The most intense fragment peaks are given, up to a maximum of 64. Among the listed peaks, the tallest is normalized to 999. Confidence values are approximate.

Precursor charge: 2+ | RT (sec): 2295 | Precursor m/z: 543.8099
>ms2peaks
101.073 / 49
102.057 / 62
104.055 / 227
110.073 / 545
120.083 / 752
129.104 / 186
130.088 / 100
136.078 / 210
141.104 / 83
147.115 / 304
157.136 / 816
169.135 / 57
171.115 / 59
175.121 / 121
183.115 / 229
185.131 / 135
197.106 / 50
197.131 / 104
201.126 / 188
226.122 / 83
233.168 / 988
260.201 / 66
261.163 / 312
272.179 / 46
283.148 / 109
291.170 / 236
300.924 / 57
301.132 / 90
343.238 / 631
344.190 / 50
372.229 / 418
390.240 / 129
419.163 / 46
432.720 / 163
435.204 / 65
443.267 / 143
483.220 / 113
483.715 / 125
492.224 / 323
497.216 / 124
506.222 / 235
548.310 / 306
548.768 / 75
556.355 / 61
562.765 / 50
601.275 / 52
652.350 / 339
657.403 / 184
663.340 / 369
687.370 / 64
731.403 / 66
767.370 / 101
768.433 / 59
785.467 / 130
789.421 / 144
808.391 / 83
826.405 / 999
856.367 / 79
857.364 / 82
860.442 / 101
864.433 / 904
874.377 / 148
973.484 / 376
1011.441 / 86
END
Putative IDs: {"LGMQTLAPQK": "probable, 90%"}
Modified residues: none
Precursor mass error: +13.7 ppm
Intensity explained: 14%
Cleavages seen: 7 of 9
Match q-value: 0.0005
Protein: Aldose epimerase (CKN69_10195, A0A5F0MSX7)
Location: 272-281
Marked peaks: 101.073 (Q immonium), 104.055 (M immonium), 129.104 (y1-H2O), 130.088 (y1-NH3), 147.115 (y1), 171.115 (b2), 372.229 (y3), 443.267 (y4), 556.355 (y5), 657.403 (y6), 768.433 (y7-NH3), 785.467 (y7)

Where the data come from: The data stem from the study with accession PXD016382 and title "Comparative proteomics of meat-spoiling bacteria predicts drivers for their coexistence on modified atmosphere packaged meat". The digesting enzyme was trypsin. Fragmentation: HCD; instrument: Q Exactive HF-X.